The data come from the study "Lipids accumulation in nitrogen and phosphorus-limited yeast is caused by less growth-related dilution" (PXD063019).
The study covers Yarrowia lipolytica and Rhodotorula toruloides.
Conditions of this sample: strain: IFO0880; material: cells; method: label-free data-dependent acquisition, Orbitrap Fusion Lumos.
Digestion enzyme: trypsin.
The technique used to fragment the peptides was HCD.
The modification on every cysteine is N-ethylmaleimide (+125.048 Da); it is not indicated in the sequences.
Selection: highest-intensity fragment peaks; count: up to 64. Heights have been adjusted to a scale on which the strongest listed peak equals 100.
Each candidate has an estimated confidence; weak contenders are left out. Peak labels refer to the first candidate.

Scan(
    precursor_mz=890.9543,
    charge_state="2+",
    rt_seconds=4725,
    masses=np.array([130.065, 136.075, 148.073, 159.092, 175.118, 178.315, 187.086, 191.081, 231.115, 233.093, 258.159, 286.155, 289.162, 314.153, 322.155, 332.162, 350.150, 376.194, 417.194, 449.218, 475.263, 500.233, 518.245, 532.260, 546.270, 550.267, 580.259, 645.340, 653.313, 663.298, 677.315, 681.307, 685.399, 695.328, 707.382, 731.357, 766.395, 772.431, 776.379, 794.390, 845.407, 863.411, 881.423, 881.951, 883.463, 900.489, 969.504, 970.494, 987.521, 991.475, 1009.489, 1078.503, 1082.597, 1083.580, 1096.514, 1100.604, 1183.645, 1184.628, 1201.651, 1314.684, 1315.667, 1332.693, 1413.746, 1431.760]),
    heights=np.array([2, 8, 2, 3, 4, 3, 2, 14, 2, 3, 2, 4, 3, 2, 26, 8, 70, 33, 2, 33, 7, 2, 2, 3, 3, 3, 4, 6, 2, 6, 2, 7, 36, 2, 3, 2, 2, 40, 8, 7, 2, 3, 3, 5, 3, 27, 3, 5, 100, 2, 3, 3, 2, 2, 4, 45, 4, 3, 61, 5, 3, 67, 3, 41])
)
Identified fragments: 175.118 y1; 289.162 y2; 376.194 y3; 475.263 y4; 685.399 y6; 772.431 y7; 900.489 y8; 987.521 y9; 1100.604 y10; 1201.651 y11; 1332.693 y12; 1431.760 y13; 350.150 b2; 449.218 b3; 580.259 b4; 681.307 b5; 794.390 b6; 881.423 b7; 1009.489 b8; 1096.514 b9; 883.463 y8-NH3; 969.504 y9-H2O; 970.494 y9-NH3; 1082.597 y10-H2O; 1083.580 y10-NH3; 1183.645 y11-H2O; 1184.628 y11-NH3; 1314.684 y12-H2O; 1315.667 y12-NH3; 1413.746 y13-H2O; 707.382 y13-H2O(2+); 663.298 b5-H2O; 776.379 b6-H2O; 863.411 b7-H2O; 991.475 b8-H2O; 1078.503 b9-H2O; 322.155 a2; 653.313 a5; 766.395 a6; 881.951 p-H2O(2+); 231.115 int. VM; 233.093 int. MT; 258.159 int. WV-CO; 286.155 int. WV; 314.153 int. VMT-H2O; 332.162 int. VMT; 417.194 int. WVM; 518.245 int. WVMT; 136.075 imm(Y); 159.092 imm(W)
Peptide: YWVMTLSQSPLVSNR, near certain
PTMs: none
Elemental formula: C80H125N21O23S
Error: -2.1 ppm
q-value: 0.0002
Neutral mass: 1779.894 Da